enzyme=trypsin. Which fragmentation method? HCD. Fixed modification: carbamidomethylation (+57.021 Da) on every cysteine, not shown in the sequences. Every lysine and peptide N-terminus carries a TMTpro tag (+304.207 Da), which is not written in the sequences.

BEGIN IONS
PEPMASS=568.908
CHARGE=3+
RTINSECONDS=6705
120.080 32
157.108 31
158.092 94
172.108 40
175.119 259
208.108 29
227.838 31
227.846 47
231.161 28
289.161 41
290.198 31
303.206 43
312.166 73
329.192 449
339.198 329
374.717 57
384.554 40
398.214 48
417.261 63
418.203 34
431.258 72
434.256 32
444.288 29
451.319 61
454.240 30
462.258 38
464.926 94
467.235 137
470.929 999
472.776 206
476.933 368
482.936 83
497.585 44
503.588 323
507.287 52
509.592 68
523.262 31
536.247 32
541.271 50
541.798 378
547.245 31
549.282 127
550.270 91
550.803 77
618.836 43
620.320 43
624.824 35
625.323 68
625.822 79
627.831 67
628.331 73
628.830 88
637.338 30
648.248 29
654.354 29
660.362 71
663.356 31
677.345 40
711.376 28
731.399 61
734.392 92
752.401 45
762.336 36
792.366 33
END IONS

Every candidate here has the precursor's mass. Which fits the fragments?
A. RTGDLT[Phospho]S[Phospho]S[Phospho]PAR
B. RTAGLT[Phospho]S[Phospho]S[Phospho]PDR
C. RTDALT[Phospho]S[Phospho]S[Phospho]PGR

(C)
b and y ion matches: 3 for A, 2 for B and 6 for C.

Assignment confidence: 0.99
Identified fragments: y1-H2O 157.108 | y1-NH3 158.092 | y1 175.119 | b1++ 231.161 | y3-NH3 312.166 | y3 329.192 | b3++ 339.198 | b4++ 374.717 | y4-H3PO4 398.214 | b5++ 431.258 | b6-H3PO4++ 472.776 | prec-H3PO4+++ 536.247 | b3-NH3 660.362 | b4-NH3 731.399